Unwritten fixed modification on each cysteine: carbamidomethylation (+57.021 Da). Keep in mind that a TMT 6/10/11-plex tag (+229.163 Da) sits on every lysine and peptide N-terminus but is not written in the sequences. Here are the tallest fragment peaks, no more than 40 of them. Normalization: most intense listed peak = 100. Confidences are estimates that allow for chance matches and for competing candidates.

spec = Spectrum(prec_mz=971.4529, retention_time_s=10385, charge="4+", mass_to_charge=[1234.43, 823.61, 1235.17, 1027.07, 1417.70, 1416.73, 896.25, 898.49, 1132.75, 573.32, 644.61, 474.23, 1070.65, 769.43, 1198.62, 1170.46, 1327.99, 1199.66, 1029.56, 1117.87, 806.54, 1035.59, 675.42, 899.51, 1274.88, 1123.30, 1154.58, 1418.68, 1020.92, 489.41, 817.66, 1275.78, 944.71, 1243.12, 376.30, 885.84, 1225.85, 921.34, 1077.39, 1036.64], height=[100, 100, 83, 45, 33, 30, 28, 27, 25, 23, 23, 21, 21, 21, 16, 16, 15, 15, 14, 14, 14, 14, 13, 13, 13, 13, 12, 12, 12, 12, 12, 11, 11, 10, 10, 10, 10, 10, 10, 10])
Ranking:
1) EDVPVEMSNGEPGCHYFEQLHYNDMWLK (secure)
Modified residues: only the fixed ones | Bond coverage: 14 of 27 | Species: Homo sapiens
Peak labels:
y1 +K 376.30
y2 +L 489.41
y3 +W 675.42
y4 +M 806.54
y6 +ND 1035.59
y7 +Y 1198.62
y14(2+) 1077.39
y17(2+) +PGC 1234.43
b2 +ED 474.23
b3 +V 573.32
b5 +PV 769.43
b6 +E 898.49
b7 +M 1029.56
b11 1416.73
b20(2+) 1274.88
b6 isotope 899.51
y6 isotope 1036.64
y7 isotope 1199.66
b11 isotope 1417.70

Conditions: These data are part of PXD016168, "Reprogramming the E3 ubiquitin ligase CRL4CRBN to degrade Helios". Sample species: Homo sapiens. Recorded for this sample: run type: fraction series; strain: Jurkat; material: cells; health: T-cell acute lymphoblastic leukemia cell line; time: 4 hours; tmt channels: vehicle (DMSO) x3, ALV1 1 µM, ALV2 1 µM; fraction: 23. Cleavage enzyme: trypsin. For these measurements the instrument was Orbitrap Fusion Lumos and fragmentation was done by CID. Fragment masses are of low resolution, good to about 0.5 m/z.